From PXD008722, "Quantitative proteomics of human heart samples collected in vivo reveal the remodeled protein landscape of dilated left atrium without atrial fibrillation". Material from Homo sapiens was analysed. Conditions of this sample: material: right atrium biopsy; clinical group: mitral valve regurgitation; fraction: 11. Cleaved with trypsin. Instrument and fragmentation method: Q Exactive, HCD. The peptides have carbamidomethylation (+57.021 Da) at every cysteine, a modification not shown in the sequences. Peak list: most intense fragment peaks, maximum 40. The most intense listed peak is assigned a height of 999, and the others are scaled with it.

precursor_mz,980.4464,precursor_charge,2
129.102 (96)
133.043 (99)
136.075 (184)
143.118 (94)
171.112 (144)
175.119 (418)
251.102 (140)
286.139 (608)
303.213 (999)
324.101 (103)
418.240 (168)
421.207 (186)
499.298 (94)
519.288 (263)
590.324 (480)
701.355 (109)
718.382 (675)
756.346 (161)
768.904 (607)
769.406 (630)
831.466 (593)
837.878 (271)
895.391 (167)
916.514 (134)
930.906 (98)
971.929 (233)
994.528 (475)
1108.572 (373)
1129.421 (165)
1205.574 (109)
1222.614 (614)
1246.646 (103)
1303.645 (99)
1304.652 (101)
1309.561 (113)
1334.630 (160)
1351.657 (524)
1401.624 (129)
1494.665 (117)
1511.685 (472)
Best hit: VADYCENNYIQATDKR [99%]
Precursor error: -0.5 ppm
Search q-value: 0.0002
Protein: Abl interactor 1 (ABI1, Q8IZP0)
Residues: 29-44
Ions assigned:
mz,ion
175.12,y1
303.21,y2
418.24,y3
519.29,y4
590.32,y5
718.38,y6
831.47,y7
994.53,y8
1108.57,y9
1222.61,y10
1351.66,y11
1511.69,y12
756.35,y12^2
837.88,y13^2
895.39,y14^2
930.91,y15^2
171.11,b2
286.14,b3
1129.42,b9
701.36,y6-NH3
1334.63,y11-NH3
1494.67,y12-NH3
143.12,a2
971.93,precursor-NH3^2
324.10,int(YC)
133.04,imm(C(cam))
136.08,imm(Y)